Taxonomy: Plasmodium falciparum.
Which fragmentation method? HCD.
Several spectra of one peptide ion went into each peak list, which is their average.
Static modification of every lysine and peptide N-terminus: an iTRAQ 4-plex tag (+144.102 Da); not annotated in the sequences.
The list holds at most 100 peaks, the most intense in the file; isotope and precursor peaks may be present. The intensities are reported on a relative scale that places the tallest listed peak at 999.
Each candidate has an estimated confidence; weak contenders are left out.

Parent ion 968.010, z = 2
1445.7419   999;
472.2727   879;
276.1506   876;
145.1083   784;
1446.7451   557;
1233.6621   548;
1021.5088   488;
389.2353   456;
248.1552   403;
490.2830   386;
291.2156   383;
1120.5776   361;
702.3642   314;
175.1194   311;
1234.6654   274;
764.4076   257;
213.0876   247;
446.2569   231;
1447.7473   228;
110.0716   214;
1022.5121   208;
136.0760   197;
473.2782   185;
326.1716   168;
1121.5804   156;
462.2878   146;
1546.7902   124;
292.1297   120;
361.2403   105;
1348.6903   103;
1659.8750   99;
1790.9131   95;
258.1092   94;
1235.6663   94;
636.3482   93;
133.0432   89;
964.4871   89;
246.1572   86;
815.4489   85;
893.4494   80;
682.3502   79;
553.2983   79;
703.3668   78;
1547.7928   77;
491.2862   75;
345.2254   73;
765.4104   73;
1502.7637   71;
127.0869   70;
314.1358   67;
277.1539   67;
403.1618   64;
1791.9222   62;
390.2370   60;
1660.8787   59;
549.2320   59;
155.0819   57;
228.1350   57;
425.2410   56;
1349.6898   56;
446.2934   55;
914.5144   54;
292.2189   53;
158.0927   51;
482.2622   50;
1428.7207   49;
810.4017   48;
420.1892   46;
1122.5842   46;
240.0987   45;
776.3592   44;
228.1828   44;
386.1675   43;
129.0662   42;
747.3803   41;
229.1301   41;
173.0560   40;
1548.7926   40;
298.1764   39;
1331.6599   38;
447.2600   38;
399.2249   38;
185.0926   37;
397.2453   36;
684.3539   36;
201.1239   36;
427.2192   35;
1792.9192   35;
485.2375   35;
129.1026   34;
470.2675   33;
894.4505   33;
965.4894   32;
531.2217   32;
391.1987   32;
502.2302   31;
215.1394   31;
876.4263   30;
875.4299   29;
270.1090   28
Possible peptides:
* MLTPDIVGAEQYQVAR [0.99]
Calculated mass: 1934.0053 Da
Backbone bonds with an ion: 14 of 15
Order not shown by the fragments: Y12-Q13
Annotation:
129.0662: internal GA
136.0760: Imm-Y
145.1083: tag ion
158.0927: y1-NH3
175.1194: y1
185.0926: internal PD-CO
213.0876: internal PD
215.1394: internal LT
228.1350: internal QV
229.1301: y2-NH3
240.0987: internal EQ-H2O
246.1572: y2
248.1552: a1
258.1092: internal EQ
276.1506: b1
277.1539: b1 isotope
292.1297: internal QY
314.1358: internal TPD
326.1716: internal PDI
345.2254: y3
361.2403: a2
386.1675: internal GAEQ
389.2353: b2
390.2370: b2 isotope
391.1987: internal YQV
420.1892: internal QYQ
425.2410: internal PDIV
427.2192: internal LTPD
462.2878: a3
472.2727: b3-H2O
473.2782: b3-H2O isotope
482.2622: internal PDIVG
490.2830: b3
491.2862: b3 isotope
549.2320: internal EQYQ
553.2983: internal PDIVGA
636.3482: y5
684.3539: b5-H2O
702.3642: b5
703.3668: b5 isotope
747.3803: y6-NH3
764.4076: y6
765.4104: y6 isotope
815.4489: b6
876.4263: y7-NH3
893.4494: y7
894.4505: y7 isotope
914.5144: b7
964.4871: y8
965.4894: y8 isotope
1021.5088: y9
1022.5121: y9 isotope
1120.5776: y10
1121.5804: y10 isotope
1122.5842: y10 2nd isotope
1233.6621: y11
1234.6654: y11 isotope
1235.6663: y11 2nd isotope
1331.6599: y12-NH3
1348.6903: y12
1349.6898: y12 isotope
1428.7207: y13-NH3
1445.7419: y13
1446.7451: y13 isotope
1447.7473: y13 2nd isotope
1546.7902: y14
1547.7928: y14 isotope
1548.7926: y14 2nd isotope
1659.8750: y15
1660.8787: y15 isotope